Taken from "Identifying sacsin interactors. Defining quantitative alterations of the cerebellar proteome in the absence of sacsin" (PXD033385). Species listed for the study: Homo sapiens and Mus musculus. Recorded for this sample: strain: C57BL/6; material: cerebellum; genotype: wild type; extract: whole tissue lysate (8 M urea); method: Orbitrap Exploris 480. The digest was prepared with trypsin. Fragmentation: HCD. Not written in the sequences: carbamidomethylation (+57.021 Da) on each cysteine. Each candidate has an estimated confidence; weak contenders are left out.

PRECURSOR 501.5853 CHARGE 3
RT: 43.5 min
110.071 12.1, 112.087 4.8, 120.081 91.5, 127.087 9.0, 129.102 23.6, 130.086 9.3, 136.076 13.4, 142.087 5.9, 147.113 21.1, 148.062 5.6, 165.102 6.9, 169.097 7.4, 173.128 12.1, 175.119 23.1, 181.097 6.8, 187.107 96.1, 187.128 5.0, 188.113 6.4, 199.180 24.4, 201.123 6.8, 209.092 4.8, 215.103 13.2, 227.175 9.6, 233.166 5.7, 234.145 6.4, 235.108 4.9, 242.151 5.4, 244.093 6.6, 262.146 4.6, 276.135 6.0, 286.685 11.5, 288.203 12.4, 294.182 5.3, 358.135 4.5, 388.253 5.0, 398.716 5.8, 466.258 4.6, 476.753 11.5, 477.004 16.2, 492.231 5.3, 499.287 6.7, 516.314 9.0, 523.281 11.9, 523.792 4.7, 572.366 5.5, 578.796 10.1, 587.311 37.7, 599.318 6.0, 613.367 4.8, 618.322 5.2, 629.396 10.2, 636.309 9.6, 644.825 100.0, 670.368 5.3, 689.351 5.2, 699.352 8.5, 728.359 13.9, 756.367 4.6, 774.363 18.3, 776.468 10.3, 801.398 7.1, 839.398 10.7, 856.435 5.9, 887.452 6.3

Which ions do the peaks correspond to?
175.119 y1+
572.366 y4+
286.685 y4++
466.258 y7++
523.281 y8++
587.311 y9++
644.825 y10++
215.103 b2+
670.368 y5-NH3+
801.398 y6-NH3+
578.796 y9-NH3++
636.309 y10-NH3++
187.107 a2+
358.135 int. DQN
112.087 immonium R-NH3
188.113 a2+ isotope

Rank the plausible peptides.
DVDQNLMDRLQR (99%)

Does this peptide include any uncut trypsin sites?
Missed cleavages: 1; C-terminal to R9.

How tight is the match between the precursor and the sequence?
The error is +2.2 ppm, given a calculated m/z of 501.5842.